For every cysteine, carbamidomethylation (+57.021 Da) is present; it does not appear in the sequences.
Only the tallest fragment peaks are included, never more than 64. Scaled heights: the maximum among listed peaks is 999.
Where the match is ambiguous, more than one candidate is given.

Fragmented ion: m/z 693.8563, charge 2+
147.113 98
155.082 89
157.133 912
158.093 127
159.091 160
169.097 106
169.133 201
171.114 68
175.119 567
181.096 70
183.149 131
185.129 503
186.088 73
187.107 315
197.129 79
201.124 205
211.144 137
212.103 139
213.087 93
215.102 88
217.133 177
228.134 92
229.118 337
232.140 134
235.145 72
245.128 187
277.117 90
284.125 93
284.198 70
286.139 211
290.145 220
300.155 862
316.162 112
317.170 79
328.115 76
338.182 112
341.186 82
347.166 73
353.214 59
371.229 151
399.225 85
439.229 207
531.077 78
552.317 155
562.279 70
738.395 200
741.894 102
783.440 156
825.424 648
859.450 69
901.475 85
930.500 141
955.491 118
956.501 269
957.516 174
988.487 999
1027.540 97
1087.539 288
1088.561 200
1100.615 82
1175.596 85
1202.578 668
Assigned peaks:
- y1+, 175.119
- y2+, 338.182
- y3+, 439.229
- y4+, 552.317
- y5+, 738.395
- y6+, 825.424
- y7+, 988.487
- y9+, 1202.578
- b2+, 185.129
- b3+, 300.155
- b4+, 399.225
- b5+, 562.279
- y1-NH3+, 158.093
- a2+, 157.133
- a4+, 371.229
- DV-CO internal, 187.107
- LD-CO internal, 201.124
- DV internal, 215.102
- LD internal, 229.118
- W immonium, 159.091
Ranking:
1. ALDVYSWLTYR [near certain]
Mods: none | Chemical formula: C66H95N15O18 | Mass error: +0.1 ppm | Share of listed intensity explained: 59% | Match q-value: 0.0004 | Protein: Replicase protein (repA, Q1LB00) | Termini: one end was not made by the enzyme | Order not fixed by the main ion series: A1-L2

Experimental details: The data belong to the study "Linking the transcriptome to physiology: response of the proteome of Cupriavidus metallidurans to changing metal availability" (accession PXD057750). Taxon: Cupriavidus metallidurans CH34. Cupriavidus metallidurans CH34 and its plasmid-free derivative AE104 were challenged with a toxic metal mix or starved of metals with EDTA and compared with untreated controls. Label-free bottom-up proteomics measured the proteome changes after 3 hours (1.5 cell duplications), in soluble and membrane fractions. The protease used was trypsin. Acquisition details: instrument Orbitrap Exploris 480, fragmentation HCD.